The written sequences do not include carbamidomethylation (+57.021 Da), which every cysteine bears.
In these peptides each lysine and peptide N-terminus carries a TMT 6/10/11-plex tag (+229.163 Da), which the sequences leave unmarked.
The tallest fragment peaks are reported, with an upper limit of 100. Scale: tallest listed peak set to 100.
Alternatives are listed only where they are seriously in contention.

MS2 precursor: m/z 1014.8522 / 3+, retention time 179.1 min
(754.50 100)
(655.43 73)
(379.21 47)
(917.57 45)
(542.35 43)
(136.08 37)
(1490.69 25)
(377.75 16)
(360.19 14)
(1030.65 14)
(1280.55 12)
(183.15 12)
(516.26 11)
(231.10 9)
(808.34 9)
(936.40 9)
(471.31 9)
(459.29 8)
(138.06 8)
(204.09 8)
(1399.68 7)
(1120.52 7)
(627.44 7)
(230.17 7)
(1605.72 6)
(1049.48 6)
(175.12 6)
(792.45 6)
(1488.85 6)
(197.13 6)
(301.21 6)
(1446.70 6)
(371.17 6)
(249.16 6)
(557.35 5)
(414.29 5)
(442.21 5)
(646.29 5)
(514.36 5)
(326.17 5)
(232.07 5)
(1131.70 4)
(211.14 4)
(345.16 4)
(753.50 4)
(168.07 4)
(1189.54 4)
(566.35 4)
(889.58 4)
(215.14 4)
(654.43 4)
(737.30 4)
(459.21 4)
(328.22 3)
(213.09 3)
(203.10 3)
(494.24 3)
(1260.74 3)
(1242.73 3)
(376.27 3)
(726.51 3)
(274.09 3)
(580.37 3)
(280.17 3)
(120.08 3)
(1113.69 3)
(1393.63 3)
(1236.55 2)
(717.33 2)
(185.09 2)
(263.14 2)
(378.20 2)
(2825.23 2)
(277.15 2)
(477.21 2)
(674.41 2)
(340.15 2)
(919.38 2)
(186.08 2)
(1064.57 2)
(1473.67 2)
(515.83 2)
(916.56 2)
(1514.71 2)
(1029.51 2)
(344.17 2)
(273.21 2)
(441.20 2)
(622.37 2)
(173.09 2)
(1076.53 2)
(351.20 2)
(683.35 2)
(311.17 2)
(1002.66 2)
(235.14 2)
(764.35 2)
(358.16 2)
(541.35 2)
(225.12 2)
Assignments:
imm(F): 120.08
imm(Y): 136.08
y1: 175.12
internal PI-CO: 183.15
internal DP-CO: 185.09
internal IT-H2O: 197.13
internal TE-CO: 203.10
internal PI: 211.14
internal DP: 213.09
internal IT: 215.14
whole tag: 230.17
internal TE: 231.10
internal CA: 232.07
internal VY-CO: 235.14
internal YI-CO: 249.16
internal VY: 263.14
a1: 273.21
internal YI: 277.15
b1: 301.21
internal IDP: 326.17
internal EID-H2O: 340.15
internal ICA: 345.16
internal EID: 358.16
internal YIT-H2O: 360.19
internal PIC: 371.17
internal YIT: 378.20
y3: 379.21
b2: 414.29
internal PICA: 442.21
internal TEID: 459.21
b3: 471.31
y4-NH3: 477.21
y4: 494.24
a4: 514.36
b4: 542.35
a5: 627.44
b5: 655.43
internal PICALQ: 683.35
a6: 726.51
y6-CH4SO: 737.30
b6: 754.50
y7-CH4SO: 808.34
a7: 889.58
b7: 917.57
y8-CH4SO: 936.40
a8: 1002.66
b8: 1030.65
y9-CH4SO: 1049.48
b9-H2O: 1113.69
y10-CH4SO: 1120.52
b9: 1131.70
b10-H2O: 1242.73
b10: 1260.74
y11-CH4SO: 1280.55
y12-CH4SO: 1393.63
b12: 1488.85
y13-CH4SO: 1490.69
y14-CH4SO: 1605.72
Proposed sequence: ALGAIVYITEIDPICALQACM(ox)DGFR (99%)
Mods: oxidation on M21; Molecular formula: C131[13C]4H217N32[15N]O40S3; Calculated monoisotopic mass: 3041.5227 Da; Share of listed intensity explained: 80%; From protein: S-adenosylhomocysteine hydrolase-like protein 1 (AHCYL1, O43865); Residues: 332-356; Taxon: Homo sapiens; Observed mass: 3041.535 Da; Order taken from the database: I11-D12, P13-M21, G23-F24

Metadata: Organism(s): Homo sapiens. Experimental condition: material: lung tissue; clinical group: never-smoker lung adenocarcinoma without EGFR or ALK alteration; extract: tryptic peptides, high-pH reversed-phase fraction, global proteome; fraction: 19. Enzyme used for proteolysis: trypsin. Instrument: Q Exactive, HCD.